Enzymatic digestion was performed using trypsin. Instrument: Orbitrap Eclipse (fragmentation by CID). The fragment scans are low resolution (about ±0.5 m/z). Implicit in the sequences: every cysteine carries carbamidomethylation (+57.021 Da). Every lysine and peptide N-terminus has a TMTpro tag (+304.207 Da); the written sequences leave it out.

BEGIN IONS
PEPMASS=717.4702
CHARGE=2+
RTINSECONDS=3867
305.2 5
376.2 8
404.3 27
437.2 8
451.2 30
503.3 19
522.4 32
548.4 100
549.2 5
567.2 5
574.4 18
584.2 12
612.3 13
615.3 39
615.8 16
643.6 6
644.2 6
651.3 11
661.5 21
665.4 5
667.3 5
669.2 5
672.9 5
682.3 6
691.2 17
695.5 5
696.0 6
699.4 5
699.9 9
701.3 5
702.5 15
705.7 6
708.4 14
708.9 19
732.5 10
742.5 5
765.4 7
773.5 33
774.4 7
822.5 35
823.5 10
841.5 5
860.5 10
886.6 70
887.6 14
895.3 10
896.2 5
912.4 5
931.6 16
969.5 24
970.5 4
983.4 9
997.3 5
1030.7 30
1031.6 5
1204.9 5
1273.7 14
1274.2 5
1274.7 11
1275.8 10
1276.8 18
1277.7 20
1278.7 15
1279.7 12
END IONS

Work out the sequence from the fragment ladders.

Precursor record: m/z 717.4702 | charge 2+ | neutral mass 1432.926 Da.

y series, read from the C-terminus, starting from water plus a proton (19.018):
y1 451.2: +432.2 = K(+304.21)
y2 548.4: +97.2 = P
y3 661.5: +113.1 = L/I
y4 732.5: +71.0 = A
y5 860.5: +128.0 = Q
y6 931.6: +71.1 = A
y7 1030.7: +99.1 = V
From the final y ion to the full peptide (MH+): 403.2 = V with the terminal +304.21

b-ion ladder, read starting at the N-terminus, from a single proton (1.007):
b1 404.3: +403.3 = V with the terminal +304.21
b2 503.3: +99.0 = V
b3 574.4: +71.1 = A
b4 702.5: +128.1 = Q
b5 773.5: +71.0 = A
b6 886.6: +113.1 = L/I
Last b ion to whole peptide (MH+, less water): 529.3 = a gap consistent with K(+304.21) + P

It matches VVAQALPK, which is 1432.926 Da by calculation. These steps cannot tell L from I.

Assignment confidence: very high, 99%
Explained peaks:
548.4 y2
886.6 b6
773.5 b5
1030.7 y7
451.2 y1
404.3 b1
661.5 y3
503.3 b2
574.4 b3
931.6 y6
702.5 b4
708.4 precursor-18(2+)
887.6 b6+i
860.5 y5
732.5 y4
376.2 a1
774.4 b5+i
1031.6 y7+i
549.2 y2+i